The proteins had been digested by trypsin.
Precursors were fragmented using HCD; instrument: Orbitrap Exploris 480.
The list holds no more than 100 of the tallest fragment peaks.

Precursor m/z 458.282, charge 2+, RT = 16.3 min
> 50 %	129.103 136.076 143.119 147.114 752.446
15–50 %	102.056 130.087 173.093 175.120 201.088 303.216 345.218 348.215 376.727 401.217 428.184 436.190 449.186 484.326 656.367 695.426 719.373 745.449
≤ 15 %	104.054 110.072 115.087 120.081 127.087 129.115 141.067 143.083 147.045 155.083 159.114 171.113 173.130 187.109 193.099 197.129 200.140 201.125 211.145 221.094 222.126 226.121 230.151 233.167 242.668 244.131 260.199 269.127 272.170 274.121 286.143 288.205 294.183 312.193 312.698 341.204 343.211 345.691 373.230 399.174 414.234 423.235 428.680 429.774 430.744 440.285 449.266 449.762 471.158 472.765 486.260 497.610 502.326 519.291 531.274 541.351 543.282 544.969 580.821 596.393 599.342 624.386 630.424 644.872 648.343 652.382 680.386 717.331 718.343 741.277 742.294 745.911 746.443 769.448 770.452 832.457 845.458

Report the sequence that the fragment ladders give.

Precursor neutral mass is 914.549 Da (m/z 458.282, charge state 2+).

y ions, from the C-terminus, starting at water plus a proton (19.018):
y1 147.114: +128.096 = K
y2 260.199: +113.085 = L/I
y4 502.326: +242.127 = a gap (could be E + L/I, or K + N, in either order)
y5 630.424: +128.098 = K
y6 745.449: +115.025 = D
Whole peptide (MH+) minus the last y ion: 170.11 = a gap (could be A + V, or G + L/I, in either order)

From a start of one proton (1.007), the b ions read from the N-terminal end:
b2 171.113: +170.106 = a gap (could be A + V, or G + L/I, in either order)
b3 286.143: +115.030 = D
b4 414.234: +128.091 = K
b5 543.282: +129.048 = E
b6 656.367: +113.085 = L/I
b7 769.448: +113.081 = L/I
Step from the last b ion to MH+ less water: 128.10 = K

These singly charged ions give only part of the sequence: [gap 170.106]DKELLK. Leu and Ile weigh the same, so both are written L.

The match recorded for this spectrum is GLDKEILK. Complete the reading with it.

GL accounts for the 170.106 gap (calc. 170.106).
Peptide mass: 914.544 Da (calculated).

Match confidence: secure, 99%
Assignments: {"y1 +K": 147.114, "y2 +L": 260.199, "y4 +EI": 502.326, "y5 +K": 630.424, "y6 +D": 745.449, "y6²⁺": 373.230, "y7²⁺ +L": 429.774, "b2 +GL": 171.113, "b3 +D": 286.143, "b4 +K": 414.234, "b5 +E": 543.282, "b6 +I": 656.367, "b7 +L": 769.448, "y1-H2O": 129.103, "y1-NH3": 130.087, "y4-H2O": 484.326, "a2": 143.119, "p-NH3²⁺": 449.762, "imm(E)": 102.056}